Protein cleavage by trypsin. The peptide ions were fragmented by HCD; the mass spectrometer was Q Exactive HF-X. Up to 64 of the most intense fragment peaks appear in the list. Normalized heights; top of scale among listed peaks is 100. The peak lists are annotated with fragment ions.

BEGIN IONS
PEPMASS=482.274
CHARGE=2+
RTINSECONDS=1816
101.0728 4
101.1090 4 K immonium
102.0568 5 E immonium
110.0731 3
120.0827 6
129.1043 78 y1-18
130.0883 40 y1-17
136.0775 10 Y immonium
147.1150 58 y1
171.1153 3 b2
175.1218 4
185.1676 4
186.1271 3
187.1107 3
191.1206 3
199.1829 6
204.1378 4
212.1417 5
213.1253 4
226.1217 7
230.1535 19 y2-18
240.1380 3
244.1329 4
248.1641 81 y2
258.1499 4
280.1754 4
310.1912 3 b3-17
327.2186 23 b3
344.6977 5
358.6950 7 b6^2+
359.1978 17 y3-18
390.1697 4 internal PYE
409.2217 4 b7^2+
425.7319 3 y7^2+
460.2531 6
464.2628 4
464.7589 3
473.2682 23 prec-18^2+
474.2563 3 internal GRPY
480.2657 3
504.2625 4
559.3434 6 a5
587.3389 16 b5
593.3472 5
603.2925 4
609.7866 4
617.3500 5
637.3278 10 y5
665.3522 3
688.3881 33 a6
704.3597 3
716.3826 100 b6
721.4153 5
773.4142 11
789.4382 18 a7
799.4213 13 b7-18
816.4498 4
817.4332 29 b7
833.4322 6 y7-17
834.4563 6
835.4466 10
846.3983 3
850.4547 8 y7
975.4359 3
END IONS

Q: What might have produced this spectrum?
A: LGRPYETK (99%)

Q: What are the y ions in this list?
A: y1, y2, y5 and y7.